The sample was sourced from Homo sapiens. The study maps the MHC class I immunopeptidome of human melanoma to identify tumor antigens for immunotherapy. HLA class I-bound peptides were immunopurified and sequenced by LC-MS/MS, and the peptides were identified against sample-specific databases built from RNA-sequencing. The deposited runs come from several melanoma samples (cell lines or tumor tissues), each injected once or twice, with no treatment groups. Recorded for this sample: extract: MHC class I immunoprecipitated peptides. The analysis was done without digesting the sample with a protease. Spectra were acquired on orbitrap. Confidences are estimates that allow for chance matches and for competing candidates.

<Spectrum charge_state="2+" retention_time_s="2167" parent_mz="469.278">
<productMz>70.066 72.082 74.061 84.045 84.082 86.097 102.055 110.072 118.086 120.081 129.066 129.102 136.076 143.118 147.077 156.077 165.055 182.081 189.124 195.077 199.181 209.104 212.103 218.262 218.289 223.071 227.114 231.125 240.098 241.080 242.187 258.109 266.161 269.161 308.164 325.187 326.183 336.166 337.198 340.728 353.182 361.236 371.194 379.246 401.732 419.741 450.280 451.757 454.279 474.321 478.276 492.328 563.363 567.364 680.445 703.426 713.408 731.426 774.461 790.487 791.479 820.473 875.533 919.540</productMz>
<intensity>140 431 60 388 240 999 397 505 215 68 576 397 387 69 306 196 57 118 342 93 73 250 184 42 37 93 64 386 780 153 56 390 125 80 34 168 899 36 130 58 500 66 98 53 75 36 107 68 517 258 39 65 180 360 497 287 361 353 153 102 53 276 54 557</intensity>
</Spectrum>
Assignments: {"72.082": "imm. V", "84.045": "imm. E-H2O", "84.082": "imm. K-NH3", "86.097": "imm. L/I", "102.055": "a(1)", "110.072": "imm. H", "118.086": "y(1)", "189.124": "y(2)", "209.104": "int HA", "240.098": "b(2)-H2O", "241.080": "b(2)-NH3", "242.187": "int IK", "258.109": "b(2)", "266.161": "int KH", "326.183": "y(3)", "337.198": "int KHA", "340.728": "y(6)++", "353.182": "b(3)-H2O", "371.194": "b(3)", "379.246": "int IKH", "401.732": "b(7)-H2O++", "454.279": "y(4)", "492.328": "int LIKH", "567.364": "y(5)", "680.445": "y(6)", "731.426": "b(6)-H2O", "791.479": "y(7)-NH3", "820.473": "b(7)"}
Match: EQLIKHAV
Probability correct: 99%
Competing matches: none
Mods: none
Elemental formula: C42H72N12O12
Share of listed intensity explained: 61%
Bonds covered: 6 of 7
From protein: Amyloid protein-binding protein 2 (APPBP2, Q92624)
Position in protein: 266-273
Taxon: Homo sapiens
Precursor neutral mass: 936.541 Da